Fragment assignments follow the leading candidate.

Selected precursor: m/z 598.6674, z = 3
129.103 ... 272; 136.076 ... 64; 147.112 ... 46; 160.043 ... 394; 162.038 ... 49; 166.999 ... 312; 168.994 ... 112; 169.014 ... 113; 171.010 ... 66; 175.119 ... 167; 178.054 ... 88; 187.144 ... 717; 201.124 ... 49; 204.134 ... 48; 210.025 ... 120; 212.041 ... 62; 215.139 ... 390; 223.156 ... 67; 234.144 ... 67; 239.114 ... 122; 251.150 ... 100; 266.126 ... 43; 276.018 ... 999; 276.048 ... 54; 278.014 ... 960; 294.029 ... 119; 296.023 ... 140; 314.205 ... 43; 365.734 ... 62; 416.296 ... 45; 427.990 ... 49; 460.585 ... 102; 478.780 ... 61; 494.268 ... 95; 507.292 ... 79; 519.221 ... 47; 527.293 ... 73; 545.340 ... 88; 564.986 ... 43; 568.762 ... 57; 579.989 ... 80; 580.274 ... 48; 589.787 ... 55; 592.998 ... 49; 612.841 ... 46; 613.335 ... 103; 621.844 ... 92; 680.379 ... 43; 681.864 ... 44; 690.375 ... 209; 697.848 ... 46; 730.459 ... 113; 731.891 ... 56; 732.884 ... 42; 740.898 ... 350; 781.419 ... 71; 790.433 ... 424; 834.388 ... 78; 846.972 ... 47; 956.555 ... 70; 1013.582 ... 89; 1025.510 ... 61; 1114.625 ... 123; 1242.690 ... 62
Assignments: 175.12 (y1+ +R), 416.30 (y3+ +IK), 545.34 (y4+ +E), 730.46 (y6+ +GK), 365.73 (y6++), 956.56 (y8+ +PE), 478.78 (y8++), 1013.58 (y9+ +G), 507.29 (y9++), 1114.63 (y10+ +T), 1242.69 (y11+ +Q), 621.84 (y11++), 690.38 (y12++ +H), 740.90 (y13++ +T), 494.27 (y13+++), 790.43 (y14++ +V), 527.29 (y14+++), 846.97 (y15++ +L), 564.99 (y15+++), 215.14 (b2+ +TL), 314.21 (b3+ +V), 680.38 (b6+ +THQ), 781.42 (b7+ +T), 612.84 (y11-H2O++), 613.34 (y11-NH3++), 681.86 (y12-NH3++), 731.89 (y13-H2O++), 187.14 (a2+), 593.00 (prec-NH3+++), 201.12 (VT internal), 239.11 (TH internal), 266.13 (HQ internal)
Match: TLVTHQTGPEGKEIKR, 99%
Mods: none
Molecular formula: C77H132N24O25
Monoisotopic mass: 1792.9795 Da
Error: +0.5 ppm
Backbone bonds with an ion: 12 of 15
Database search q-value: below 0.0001
Protein: Succinate--CoA ligase [ADP-forming] subunit beta (sucC, P66871)
Position in protein: 80-95
Protein's organism: Staphylococcus aureus
Residues the ladder does not order: P9-E10, G11-K12, I14-K15

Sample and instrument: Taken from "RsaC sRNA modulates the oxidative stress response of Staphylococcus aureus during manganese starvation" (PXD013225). Sample organism: Staphylococcus aureus. Cytoplasmic protein extracts from cells grown 6 h, trypsin digestion, label-free spectral count nanoLC-MS/MS (TripleTOF 5600 or Q Exactive), in triplicate. The sample: material: cytoplasmic proteins; method: label-free nanoLC-MS/MS. Digestion was done with trypsin.